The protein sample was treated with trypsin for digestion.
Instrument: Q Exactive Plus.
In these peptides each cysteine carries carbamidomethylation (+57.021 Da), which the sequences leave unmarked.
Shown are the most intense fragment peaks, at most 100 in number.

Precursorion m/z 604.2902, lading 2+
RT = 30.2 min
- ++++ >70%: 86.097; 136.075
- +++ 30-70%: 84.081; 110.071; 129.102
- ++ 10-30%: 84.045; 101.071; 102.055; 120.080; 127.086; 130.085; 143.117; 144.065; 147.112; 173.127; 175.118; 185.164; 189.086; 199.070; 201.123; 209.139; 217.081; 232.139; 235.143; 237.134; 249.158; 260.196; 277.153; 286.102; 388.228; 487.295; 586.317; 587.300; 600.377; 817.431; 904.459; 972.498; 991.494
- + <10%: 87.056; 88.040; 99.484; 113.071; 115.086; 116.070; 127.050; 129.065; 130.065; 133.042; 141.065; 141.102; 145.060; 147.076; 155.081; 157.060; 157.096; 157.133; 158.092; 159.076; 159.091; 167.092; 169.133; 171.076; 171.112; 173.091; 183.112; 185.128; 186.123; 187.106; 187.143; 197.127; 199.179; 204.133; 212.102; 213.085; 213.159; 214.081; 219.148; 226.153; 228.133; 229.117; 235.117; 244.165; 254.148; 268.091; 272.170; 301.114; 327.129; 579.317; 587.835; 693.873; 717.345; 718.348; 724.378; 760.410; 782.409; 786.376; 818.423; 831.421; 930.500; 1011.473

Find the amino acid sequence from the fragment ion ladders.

In neutral form, the 2+ precursor at m/z 604.2902 has a mass of 1206.566 Da.

y series, read from the C-terminus, starting from water plus a proton (19.018):
y1 175.118: +156.100 = R
y2 232.139: +57.021 = G
y(n) 388.228: +156.089 = a mass that would fit R, or G + V
y(n) 487.295: +99.067 = V
y(n) 600.377: +113.082 = L/I
y(n) 760.410: +160.033 = C(+57.02)
y(n) 817.431: +57.021 = G
y(n) 904.459: +87.028 = S
y(n) 991.494: +87.035 = S
Remainder from the last y ion to MH+: 216.08 = a mass that would fit D + T, or E + S

Partial sequence: (216.08 Da)SSGCLV(156.089 Da)GR. Mass does not tell L from I, so L stands for either.

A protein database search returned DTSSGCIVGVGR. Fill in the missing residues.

DT weighs 216.075, for the gap of 216.08.
GV weighs 156.090, for the gap of 156.089.
The whole peptide comes to 1206.566 Da, against 1206.566 measured.

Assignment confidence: 99%
Annotated peaks:
m/z 86.097: Imm-L/I
m/z 388.228: y4+
m/z 487.295: y5+
m/z 175.118: y1+
m/z 189.086: a2+
m/z 232.139: y2+
m/z 817.431: y8+
m/z 991.494: y10+
m/z 199.070: b2-H2O+
m/z 904.459: y9+
m/z 217.081: b2+
m/z 600.377: y6+
m/z 286.102: b3-H2O+
m/z 760.410: y7+
m/z 158.092: y1-NH3+
m/z 88.040: a1+
m/z 133.042: Imm-C(cam)